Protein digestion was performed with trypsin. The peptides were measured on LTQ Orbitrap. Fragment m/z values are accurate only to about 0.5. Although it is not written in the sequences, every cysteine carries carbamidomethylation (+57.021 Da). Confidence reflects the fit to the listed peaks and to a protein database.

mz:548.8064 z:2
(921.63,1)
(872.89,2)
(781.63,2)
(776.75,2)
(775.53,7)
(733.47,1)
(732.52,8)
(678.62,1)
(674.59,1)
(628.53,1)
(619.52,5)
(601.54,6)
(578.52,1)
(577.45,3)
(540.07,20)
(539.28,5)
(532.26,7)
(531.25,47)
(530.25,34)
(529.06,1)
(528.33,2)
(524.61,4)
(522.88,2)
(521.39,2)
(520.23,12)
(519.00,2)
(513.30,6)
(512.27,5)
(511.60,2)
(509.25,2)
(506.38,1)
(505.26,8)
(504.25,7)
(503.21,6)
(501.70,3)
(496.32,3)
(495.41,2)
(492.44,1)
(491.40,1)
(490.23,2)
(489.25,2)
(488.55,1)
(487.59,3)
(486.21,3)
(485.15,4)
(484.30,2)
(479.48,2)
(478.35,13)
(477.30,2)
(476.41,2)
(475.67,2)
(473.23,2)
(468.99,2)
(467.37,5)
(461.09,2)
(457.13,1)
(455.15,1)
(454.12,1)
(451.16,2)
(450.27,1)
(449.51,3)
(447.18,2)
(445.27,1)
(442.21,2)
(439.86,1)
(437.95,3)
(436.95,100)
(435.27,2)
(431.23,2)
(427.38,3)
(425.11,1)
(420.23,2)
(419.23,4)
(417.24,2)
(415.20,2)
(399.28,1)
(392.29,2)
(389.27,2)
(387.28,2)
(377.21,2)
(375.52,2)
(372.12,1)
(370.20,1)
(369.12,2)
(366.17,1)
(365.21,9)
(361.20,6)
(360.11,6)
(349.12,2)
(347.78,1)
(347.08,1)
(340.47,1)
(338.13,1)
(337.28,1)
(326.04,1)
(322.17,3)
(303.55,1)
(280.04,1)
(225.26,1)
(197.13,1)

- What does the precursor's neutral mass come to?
  1095.598 Da, found by subtracting 1.00728 from the m/z and multiplying the difference by 2.

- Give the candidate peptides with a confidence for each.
  [-17.0265]-QLPPTVISMK
Match probability: 98%

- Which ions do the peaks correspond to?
  m/z 436.95: y8 2+
m/z 540.07: prec-H2O 2+
m/z 478.35: y4
m/z 520.23: b5
m/z 365.21: y3
m/z 732.52: b7
m/z 775.53: y7
m/z 619.52: b6
m/z 419.23: b4
m/z 322.17: b3
m/z 577.45: y5
m/z 479.48: y4 M+1
m/z 521.39: b5 M+1
m/z 578.52: y5 M+1
m/z 366.17: y3 M+1
m/z 733.47: b7 M+1

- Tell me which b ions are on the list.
  b3, b4, b5, b6 and b7.

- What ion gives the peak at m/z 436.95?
  At m/z 436.95 the ion is y8 2+, which denotes the last 8 residues (PPTVISMK), charge 2+.

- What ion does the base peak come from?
  Ion y8 2+ is the peak at m/z 436.95: the last 8 residues (PPTVISMK), charge 2+.

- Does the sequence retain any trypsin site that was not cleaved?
  None present.